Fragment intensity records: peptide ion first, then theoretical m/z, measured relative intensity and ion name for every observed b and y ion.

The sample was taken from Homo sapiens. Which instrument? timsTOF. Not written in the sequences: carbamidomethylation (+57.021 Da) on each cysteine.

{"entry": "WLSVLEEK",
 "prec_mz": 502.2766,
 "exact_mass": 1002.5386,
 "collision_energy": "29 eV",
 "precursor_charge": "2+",
 "peakList": [[300.171,632,"b2"],[405.198,383,"y3"],[518.282,189,"y4"],[617.350,486,"y5"],[704.383,999,"y6"],[728.398,146,"b6"],[817.467,146,"y7"]]}

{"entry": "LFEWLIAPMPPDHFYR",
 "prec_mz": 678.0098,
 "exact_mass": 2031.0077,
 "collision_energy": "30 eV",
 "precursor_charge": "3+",
 "peakList": [[261.160,204,"b2"],[369.172,358,"y5²⁺"],[390.202,605,"b3"],[417.698,411,"y6²⁺"],[466.225,999,"y7²⁺"],[531.745,250,"y8²⁺"],[576.282,240,"b4"],[580.271,677,"y9²⁺"],[615.790,631,"y10²⁺"],[622.310,128,"y4"],[672.332,447,"y11²⁺"],[689.366,302,"b5"],[728.874,171,"y12²⁺"],[737.337,138,"y5"],[802.450,230,"b6"],[821.914,404,"y13²⁺"],[834.389,260,"y6"],[873.487,148,"b7"],[886.435,210,"y14²⁺"],[931.442,197,"y7"],[959.969,276,"y15²⁺"],[1101.580,102,"b9"],[1159.535,322,"y9"],[1230.572,108,"y10"]]}

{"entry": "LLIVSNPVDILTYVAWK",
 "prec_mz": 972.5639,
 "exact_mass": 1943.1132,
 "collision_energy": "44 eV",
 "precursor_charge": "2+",
 "peakList": [[227.175,427,"b2"],[333.192,688,"y2"],[340.259,498,"b3"],[404.229,392,"y3"],[439.328,176,"b4"],[503.298,162,"y4"],[526.360,427,"b5"],[640.403,441,"b6"],[666.361,600,"y5"],[737.456,191,"b7"],[767.409,402,"y6"],[836.524,427,"b8"],[880.493,304,"y7"],[951.551,198,"b9"],[993.577,184,"y8"],[1064.635,102,"b10"],[1108.604,162,"y9"],[1207.672,219,"y10"],[1278.767,265,"b12"],[1304.725,999,"y11"],[1418.768,222,"y12"],[1505.800,452,"y13"],[1604.868,205,"y14"]]}

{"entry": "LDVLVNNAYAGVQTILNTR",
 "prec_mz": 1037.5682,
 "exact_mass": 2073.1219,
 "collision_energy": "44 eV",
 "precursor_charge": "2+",
 "peakList": [[276.167,734,"y2"],[328.187,609,"b3"],[390.210,414,"y3"],[441.271,585,"b4"],[503.294,960,"y4"],[540.339,890,"b5"],[616.378,983,"y5"],[654.382,617,"b6"],[717.425,976,"y6"],[768.425,601,"b7"],[839.462,827,"b8"],[845.484,546,"y7"],[944.552,343,"y8"],[1001.574,999,"y9"],[1002.525,921,"b9"],[1072.611,788,"y10"],[1073.563,437,"b10"],[1130.584,406,"b11"],[1229.652,414,"b12"],[1235.674,882,"y11"],[1306.711,437,"y12"],[1420.754,765,"y13"],[1458.759,585,"b14"],[1534.797,406,"y14"],[1684.927,546,"b16"]]}

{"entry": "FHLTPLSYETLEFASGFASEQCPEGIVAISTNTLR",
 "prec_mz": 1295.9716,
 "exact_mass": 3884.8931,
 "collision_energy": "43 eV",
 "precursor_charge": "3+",
 "peakList": [[604.341,909,"y5"],[685.886,720,"y13²⁺"],[691.373,753,"y6"],[709.403,688,"b6"],[804.457,639,"y7"],[825.414,843,"b14²⁺"],[875.495,303,"y8"],[959.499,360,"b8"],[973.486,778,"y18²⁺"],[974.563,516,"y9"],[1050.010,352,"b19²⁺"],[1114.531,377,"b20²⁺"],[1154.566,573,"y22²⁺"],[1178.560,573,"b21²⁺"],[1292.621,999,"y24²⁺"],[1370.764,197,"y13"],[1456.676,426,"b26²⁺"],[1598.271,369,"b29²⁺"]]}

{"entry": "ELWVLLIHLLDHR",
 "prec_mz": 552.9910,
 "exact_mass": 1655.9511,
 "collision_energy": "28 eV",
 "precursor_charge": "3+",
 "peakList": [[312.178,757,"y2"],[427.205,454,"y3"],[508.804,447,"y8²⁺"],[540.289,507,"y4"],[565.346,999,"y9²⁺"],[614.880,734,"y10²⁺"],[615.884,484,"b10²⁺"],[641.366,174,"b5"],[653.373,605,"y5"],[707.919,741,"y11²⁺"],[790.432,681,"y6"],[903.516,379,"y7"],[1016.600,522,"y8"],[1129.684,379,"y9"]]}

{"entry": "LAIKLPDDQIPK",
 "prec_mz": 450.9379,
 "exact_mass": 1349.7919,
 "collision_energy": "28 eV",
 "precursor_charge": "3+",
 "peakList": [[244.166,638,"y2"],[358.185,722,"y6²⁺"],[376.239,338,"b7²⁺"],[426.307,330,"b4"],[463.253,622,"y8²⁺"],[527.301,876,"y9²⁺"],[539.392,500,"b5"],[600.335,999,"y5"],[619.361,323,"y11²⁺"],[715.362,269,"y6"],[812.415,430,"y7"],[925.499,515,"y8"],[1053.594,592,"y9"]]}

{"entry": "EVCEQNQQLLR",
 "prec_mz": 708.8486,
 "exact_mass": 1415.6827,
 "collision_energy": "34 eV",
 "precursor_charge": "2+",
 "peakList": [[288.203,512,"y2"],[389.149,480,"b3"],[401.287,696,"y3"],[518.192,512,"b4"],[529.346,948,"y4"],[646.250,266,"b5"],[657.404,999,"y5"],[760.293,335,"b6"],[771.447,582,"y6"],[888.352,417,"b7"],[899.506,607,"y7"],[1016.410,291,"b8"],[1028.548,411,"y8"],[1129.494,525,"b9"],[1188.579,911,"y9"],[1242.578,177,"b10"]]}

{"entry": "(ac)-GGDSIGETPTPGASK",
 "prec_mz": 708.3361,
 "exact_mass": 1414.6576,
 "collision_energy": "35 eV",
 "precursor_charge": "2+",
 "peakList": [[272.088,576,"b3"],[359.120,966,"b4"],[362.203,815,"y4"],[459.256,706,"y5"],[472.204,434,"b5"],[657.357,793,"y7"],[658.268,999,"b7"],[758.404,771,"y8"],[759.316,684,"b8"],[944.468,956,"y10"],[1054.469,271,"b11"],[1057.552,315,"y11"],[1144.584,576,"y12"]]}

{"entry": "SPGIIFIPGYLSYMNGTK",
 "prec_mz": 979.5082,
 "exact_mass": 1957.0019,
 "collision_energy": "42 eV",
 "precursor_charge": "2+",
 "peakList": [[242.114,999,"b3"],[355.198,727,"b4"],[468.282,340,"b5"],[615.350,612,"b6"],[728.434,401,"b7"],[825.487,367,"b8"],[1045.572,449,"b10"],[1133.530,571,"y10"],[1230.582,489,"y11"],[1343.666,578,"y12"],[1490.735,272,"y13"]]}

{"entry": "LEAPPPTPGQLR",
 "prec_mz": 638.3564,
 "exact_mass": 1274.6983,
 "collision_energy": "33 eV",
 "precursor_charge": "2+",
 "peakList": [[243.134,584,"b2"],[314.171,676,"b3"],[411.224,945,"b4"],[508.277,868,"b5"],[570.336,815,"y5"],[605.329,999,"b6"],[671.383,453,"y6"],[706.377,400,"b7"],[768.436,538,"y7"],[865.489,384,"y8"],[962.542,500,"y9"],[1033.579,369,"y10"]]}

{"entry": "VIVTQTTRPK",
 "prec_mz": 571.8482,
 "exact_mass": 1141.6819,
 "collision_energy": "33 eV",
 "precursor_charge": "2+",
 "peakList": [[213.160,295,"b2"],[312.228,235,"b3"],[400.267,178,"y3"],[501.314,173,"y4"],[602.362,483,"y5"],[642.382,208,"b6"],[730.421,396,"y6"],[743.430,178,"b7"],[831.468,999,"y7"],[899.531,165,"b8"],[930.537,350,"y8"],[1043.621,496,"y9"]]}

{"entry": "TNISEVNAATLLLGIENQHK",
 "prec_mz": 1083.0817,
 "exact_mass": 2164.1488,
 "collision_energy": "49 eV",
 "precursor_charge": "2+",
 "peakList": [[284.172,999,"y2"],[644.325,783,"b6"],[655.316,405,"y5"],[825.421,297,"y7"],[938.505,396,"y8"],[1001.490,432,"b10"],[1051.589,666,"y9"],[1227.658,414,"b12"],[1340.742,531,"b13"]]}